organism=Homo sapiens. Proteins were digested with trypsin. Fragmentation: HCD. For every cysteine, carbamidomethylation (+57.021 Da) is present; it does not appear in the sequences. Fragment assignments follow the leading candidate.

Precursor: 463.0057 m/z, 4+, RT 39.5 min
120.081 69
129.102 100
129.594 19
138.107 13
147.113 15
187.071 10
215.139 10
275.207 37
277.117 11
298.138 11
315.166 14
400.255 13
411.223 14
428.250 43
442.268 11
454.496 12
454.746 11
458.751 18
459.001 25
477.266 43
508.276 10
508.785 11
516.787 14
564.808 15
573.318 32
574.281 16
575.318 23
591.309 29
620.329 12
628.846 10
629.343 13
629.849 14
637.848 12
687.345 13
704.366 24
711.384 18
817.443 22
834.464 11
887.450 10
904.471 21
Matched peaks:
147.113,y1 +K
275.207,y2 +K
138.107,y2^2+
477.266,y4 +SD
591.309,y5 +N
904.471,y8 +AEL
516.787,y9^2+ +K
637.848,y11^2+ +EL
711.384,y12^2+ +F
315.166,b3 +KGE
428.250,b4 +I
575.318,b5 +F
704.366,b6 +E
817.443,b7 +L
573.318,b10^2+ +KAE
629.849,b11^2+ +L
129.102,y1-H2O
129.594,y2-NH3^2+
574.281,y5-NH3
887.450,y8-NH3
508.276,y9-NH3^2+
628.846,y11-H2O^2+
298.138,b3-NH3
411.223,b4-NH3
400.255,a4
458.751,precursor-NH3^4+
187.071,internal-GE
277.117,internal-FE
442.268,internal-ELKA
120.081,F immonium
459.001,precursor-NH3^4+ isotope
629.343,y11-H2O^2+ isotope
Possible sequences:
1. KGEIFELKAELNSDKK [99%]
Elemental formula: C82H137N21O27
Calculated mass: 1847.9993 Da
Share of listed intensity explained: 89%
Bond coverage: 11 of 15
Protein match: AP-1 complex subunit beta-1 (AP1B1, Q10567)
Stretches of unproven order: K1-E3, A9-E10, S13-D14